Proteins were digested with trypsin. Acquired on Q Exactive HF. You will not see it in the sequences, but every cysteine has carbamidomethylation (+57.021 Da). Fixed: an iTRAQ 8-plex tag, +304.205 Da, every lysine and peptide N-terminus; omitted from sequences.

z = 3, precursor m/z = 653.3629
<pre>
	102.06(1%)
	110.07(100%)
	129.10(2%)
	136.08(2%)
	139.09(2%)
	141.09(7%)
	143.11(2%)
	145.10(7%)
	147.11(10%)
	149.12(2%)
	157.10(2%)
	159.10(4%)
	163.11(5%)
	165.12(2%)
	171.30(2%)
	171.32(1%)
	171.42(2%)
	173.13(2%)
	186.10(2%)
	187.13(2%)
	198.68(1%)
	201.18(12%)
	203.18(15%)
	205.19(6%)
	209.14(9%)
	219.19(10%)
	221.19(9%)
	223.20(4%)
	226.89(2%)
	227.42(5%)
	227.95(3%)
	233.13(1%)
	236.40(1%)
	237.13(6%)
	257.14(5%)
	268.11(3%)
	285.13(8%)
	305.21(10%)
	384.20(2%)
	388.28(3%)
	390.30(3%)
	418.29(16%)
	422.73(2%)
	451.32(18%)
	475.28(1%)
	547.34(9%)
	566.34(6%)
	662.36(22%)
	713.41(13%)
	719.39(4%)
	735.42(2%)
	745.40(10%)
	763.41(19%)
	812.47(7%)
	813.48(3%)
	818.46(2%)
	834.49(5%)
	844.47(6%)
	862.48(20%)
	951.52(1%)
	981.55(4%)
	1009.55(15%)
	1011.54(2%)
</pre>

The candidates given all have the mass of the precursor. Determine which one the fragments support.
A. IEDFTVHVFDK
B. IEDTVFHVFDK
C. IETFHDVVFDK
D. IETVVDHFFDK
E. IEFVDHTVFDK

IEDTVFHVFDK, choice B. b and y ions matched to peaks: 9 for A, 11 for B, 6 for C, 5 for D and 6 for E.

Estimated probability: 99%
Fragment matches: y1 451.32; y2 566.34; y3 713.41; y4 812.47; y5(2+) 475.28; b1 418.29; b2 547.34; b3 662.36; b4 763.41; b5 862.48; b6 1009.55; b4-H2O 745.40; b5-H2O 844.47; a1 390.30; a5 834.49; a6 981.55; internal HV-CO 209.14; internal HV 237.13; internal FH-CO 257.14; internal FH 285.13; immonium E 102.06; immonium H 110.07